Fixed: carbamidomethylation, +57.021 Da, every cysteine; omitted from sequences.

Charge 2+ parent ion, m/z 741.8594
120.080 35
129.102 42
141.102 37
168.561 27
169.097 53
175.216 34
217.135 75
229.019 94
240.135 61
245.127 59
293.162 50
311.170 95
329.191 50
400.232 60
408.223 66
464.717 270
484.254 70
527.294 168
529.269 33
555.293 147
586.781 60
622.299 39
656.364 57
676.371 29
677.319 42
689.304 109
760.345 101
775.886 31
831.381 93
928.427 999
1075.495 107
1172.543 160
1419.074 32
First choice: (-17.03)-QKAPFPAACEAPGR (very strong, 99%)
Mods: cyclisation to pyroglutamate on the N-terminus | Elemental formula: C65H99N19O19S | Monoisotopic mass: 1481.7085 Da | Mass error: -2.9 ppm | Backbone bonds with an ion: 10 of 13 | Neutral mass: 1481.704 Da | Order not fixed by the main ion series: Q1-K2, P12-R14
Ions assigned:
928.427 → y9
464.717 → y9++
527.294 → a5
1172.543 → y11
555.293 → b5
689.304 → y6
1075.495 → y10
760.345 → y7
311.170 → b3
831.381 → y8
217.135 → PF-CO internal
484.254 → PFPAA internal
408.223 → b4
240.135 → b2
586.781 → y11++
400.232 → y4
245.127 → PF internal
169.097 → AP internal
329.191 → y3
293.162 → b3-H2O
622.299 → y12++
141.102 → AP-CO internal
120.080 → immonium F
529.269 → y5

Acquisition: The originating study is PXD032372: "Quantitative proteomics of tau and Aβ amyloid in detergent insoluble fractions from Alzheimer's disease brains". This one is from Homo sapiens. Sample details: material: frontal cortex; clinical group: Alzheimer's disease. Digestion of the proteins employed trypsin. The mass spectrometer used was Orbitrap Eclipse, with HCD as the fragmentation method.